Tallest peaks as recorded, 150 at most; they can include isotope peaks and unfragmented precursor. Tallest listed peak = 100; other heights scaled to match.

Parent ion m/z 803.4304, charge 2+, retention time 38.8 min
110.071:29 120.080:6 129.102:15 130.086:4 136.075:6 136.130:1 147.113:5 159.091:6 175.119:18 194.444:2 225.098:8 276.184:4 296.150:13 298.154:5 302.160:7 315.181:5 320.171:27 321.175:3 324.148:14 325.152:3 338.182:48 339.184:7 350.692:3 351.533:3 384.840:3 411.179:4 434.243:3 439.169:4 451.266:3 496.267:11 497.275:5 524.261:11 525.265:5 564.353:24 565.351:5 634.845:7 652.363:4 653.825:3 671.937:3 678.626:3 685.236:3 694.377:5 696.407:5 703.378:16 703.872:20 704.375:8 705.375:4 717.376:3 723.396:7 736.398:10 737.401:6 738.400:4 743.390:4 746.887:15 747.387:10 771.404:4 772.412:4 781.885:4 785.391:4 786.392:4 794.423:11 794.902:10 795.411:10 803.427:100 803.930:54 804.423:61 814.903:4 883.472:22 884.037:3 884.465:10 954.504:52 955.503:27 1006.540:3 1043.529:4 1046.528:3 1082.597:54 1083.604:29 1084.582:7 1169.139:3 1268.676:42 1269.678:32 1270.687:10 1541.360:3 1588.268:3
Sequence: ISHWKAFGDILYR (prob. 0.99)
Modified residues: none
Molecular formula: C77H112N20O18
Error: -0.1 ppm
Intensity explained: 75%
Precursor neutral mass: 1604.846 Da
Order taken from the database: G8-D9
Marked peaks: 110.071 immonium H, 120.080 immonium F, 136.075 immonium Y, 159.091 immonium W, 175.119 y1+, 225.098 internal SH, 296.150 internal HW-CO, 315.181 internal WK, 320.171 b3-H2O+, 321.175 b3-H2O+ isotope, 324.148 internal HW, 325.152 internal HW isotope, 338.182 b3+, 339.184 b3+ isotope, 411.179 internal SHW, 434.243 y3-NH3+, 451.266 y3+, 496.267 a4+, 497.275 a4+ isotope, 524.261 b4+, 525.265 b4+ isotope, 564.353 y4+, 565.351 y4+ isotope, 634.845 b11++, 652.363 b5+, 703.378 y11++, 723.396 b6+, 736.398 y6+, 737.401 y6+ isotope, 738.400 y6+ 2nd isotope, 746.887 y12++, 747.387 y12++ isotope, 794.423 precursor-H2O++, 803.427 precursor++, 803.930 precursor++ isotope, 883.472 y7+, 954.504 y8+, 955.503 y8+ isotope, 1082.597 y9+, 1083.604 y9+ isotope, 1268.676 b11+, 1269.678 b11+ isotope, 1270.687 b11+ 2nd isotope

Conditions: Recorded for this sample: run type: standard. The experiment used HCD for fragmentation. Source: synthetic peptides.